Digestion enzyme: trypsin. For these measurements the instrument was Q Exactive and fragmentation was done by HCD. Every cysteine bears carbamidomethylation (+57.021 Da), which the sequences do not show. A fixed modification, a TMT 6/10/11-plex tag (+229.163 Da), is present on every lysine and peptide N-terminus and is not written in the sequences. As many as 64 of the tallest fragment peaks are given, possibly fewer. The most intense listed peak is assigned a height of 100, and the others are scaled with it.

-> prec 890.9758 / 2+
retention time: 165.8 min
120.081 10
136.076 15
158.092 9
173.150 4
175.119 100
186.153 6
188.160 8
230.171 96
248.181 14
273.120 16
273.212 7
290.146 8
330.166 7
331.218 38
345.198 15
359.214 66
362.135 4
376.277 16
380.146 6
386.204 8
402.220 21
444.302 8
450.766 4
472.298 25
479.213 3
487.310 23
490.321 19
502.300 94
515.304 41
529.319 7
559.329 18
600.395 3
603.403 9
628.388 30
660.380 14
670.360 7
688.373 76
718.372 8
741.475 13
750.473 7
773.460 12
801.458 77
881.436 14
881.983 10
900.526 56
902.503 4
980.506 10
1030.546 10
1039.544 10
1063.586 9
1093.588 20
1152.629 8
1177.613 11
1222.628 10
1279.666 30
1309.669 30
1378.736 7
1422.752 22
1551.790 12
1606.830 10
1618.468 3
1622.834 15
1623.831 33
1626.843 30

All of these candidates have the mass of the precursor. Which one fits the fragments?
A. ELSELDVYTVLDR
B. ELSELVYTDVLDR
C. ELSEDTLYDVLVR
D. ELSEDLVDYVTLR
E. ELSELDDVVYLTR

Option: B; peptide: ELSELVYTDVLDR. b and y ions matched to peaks: 16 for A, 19 for B, 10 for C, 10 for D and 12 for E.

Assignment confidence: 0.99
Peak annotations:
175.119	y1
290.146	y2
502.300	y4
718.372	y6
881.436	y7
980.506	y8
1093.588	y9
1222.628	y10
1309.669	y11
1422.752	y12
359.214	b1
472.298	b2
559.329	b3
688.373	b4
801.458	b5
900.526	b6
1063.586	b7
1279.666	b9
1378.736	b10
158.092	y1-NH3
273.120	y2-NH3
386.204	y3-NH3
670.360	b4-H2O
331.218	a1
444.302	a2
660.380	a4
773.460	a5
881.983	prec-H2O++
330.166	int LSE
362.135	int YTD-H2O
380.146	int YTD
479.213	int VYTD
136.076	imm(Y)
230.171	whole tag
Looks chimeric with: DGIILCEFINK [z=2] - y1 376.277, b2 402.220, y2 490.321, b3 515.304, y3 603.403, b4 628.388, b5 741.475, y4 750.473, b7 1030.546, y6 1039.544, y7 1152.629, b8 1177.613